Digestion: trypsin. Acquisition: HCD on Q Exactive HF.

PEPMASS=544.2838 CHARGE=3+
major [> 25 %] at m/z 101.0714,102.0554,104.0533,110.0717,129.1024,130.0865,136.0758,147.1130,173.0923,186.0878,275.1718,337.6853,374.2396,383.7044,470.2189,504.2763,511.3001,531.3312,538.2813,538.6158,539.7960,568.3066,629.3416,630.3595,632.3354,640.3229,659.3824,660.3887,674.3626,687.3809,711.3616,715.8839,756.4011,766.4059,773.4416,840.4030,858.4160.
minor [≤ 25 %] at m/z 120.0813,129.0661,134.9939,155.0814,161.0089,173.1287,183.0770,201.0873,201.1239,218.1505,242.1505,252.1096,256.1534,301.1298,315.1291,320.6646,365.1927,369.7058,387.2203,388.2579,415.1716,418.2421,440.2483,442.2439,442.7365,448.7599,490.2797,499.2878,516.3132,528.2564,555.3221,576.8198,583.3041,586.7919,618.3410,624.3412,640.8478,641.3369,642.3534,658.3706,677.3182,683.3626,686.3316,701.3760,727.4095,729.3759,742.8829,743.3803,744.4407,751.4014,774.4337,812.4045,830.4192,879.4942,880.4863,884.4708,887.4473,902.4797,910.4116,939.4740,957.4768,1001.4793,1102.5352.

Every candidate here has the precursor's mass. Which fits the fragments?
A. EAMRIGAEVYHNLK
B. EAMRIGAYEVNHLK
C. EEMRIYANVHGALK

A. Matches among the b and y ions: 16 for A, 11 for B and 5 for C.

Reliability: 0.99
Assignments:
* 101.0714 = internal GA-CO
* 102.0554 = a1+
* 104.0533 = immonium M
* 110.0717 = immonium H
* 129.0661 = internal GA
* 129.1024 = y1-H2O+
* 130.0865 = y1-NH3+
* 136.0758 = immonium Y
* 147.1130 = y1+
* 173.0923 = a2+
* 183.0770 = b2-H2O+
* 201.0873 = b2+
* 242.1505 = internal IGA
* 252.1096 = internal HN
* 256.1534 = y4++
* 301.1298 = internal YH
* 320.6646 = b6-H2O++
* 337.6853 = y5++
* 365.1927 = b7++
* 374.2396 = y3+
* 387.2203 = y6++
* 415.1716 = internal YHN
* 442.7365 = y7-H2O++
* 470.2189 = b4-H2O+
* 511.3001 = y4+
* 528.2564 = internal YHNL
* 538.2813 = p-H2O+++
* 538.6158 = p-NH3+++
* 583.3041 = b5-H2O+
* 640.3229 = b6-H2O+
* 674.3626 = y5+
* 677.3182 = b12-H2O++
* 686.3316 = b12++
* 701.3760 = a7+
* 711.3616 = b7-H2O+
* 715.8839 = y12++
* 729.3759 = b7+
* 751.4014 = y13++
* 756.4011 = y6-NH3+
* 830.4192 = a8+
* 840.4030 = b8-H2O+
* 858.4160 = b8+
* 884.4708 = y7-H2O+
* 902.4797 = y7+
* 939.4740 = b9-H2O+
* 957.4768 = b9+
* 1102.5352 = b10-H2O+